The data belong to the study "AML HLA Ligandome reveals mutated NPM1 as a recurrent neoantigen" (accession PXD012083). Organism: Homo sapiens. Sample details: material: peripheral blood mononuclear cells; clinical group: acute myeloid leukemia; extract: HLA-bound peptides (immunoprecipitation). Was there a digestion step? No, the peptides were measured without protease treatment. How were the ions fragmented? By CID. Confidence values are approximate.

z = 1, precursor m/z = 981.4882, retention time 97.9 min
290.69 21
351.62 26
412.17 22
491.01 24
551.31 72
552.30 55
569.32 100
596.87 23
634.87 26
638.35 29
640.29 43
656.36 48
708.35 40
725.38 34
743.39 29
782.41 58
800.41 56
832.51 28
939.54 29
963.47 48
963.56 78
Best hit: EIVNISSGY
Reliability: 0.99
Mods: none
Monoisotopic mass: 980.4815 Da
Matched intensity: 64%
Protein match: DNA mismatch repair protein Msh2 (MSH2, P43246)
Protein positions: 580-588
Neutral mass: 980.481 Da
Fragment assignments:
y6: 640.29
b5: 569.32
b6 +S: 656.36
b7 +S: 743.39
b8 +G: 800.41
b5-H2O: 551.31
b5-NH3: 552.30
b6-H2O: 638.35
b7-H2O: 725.38
b8-H2O: 782.41
parent-H2O: 963.47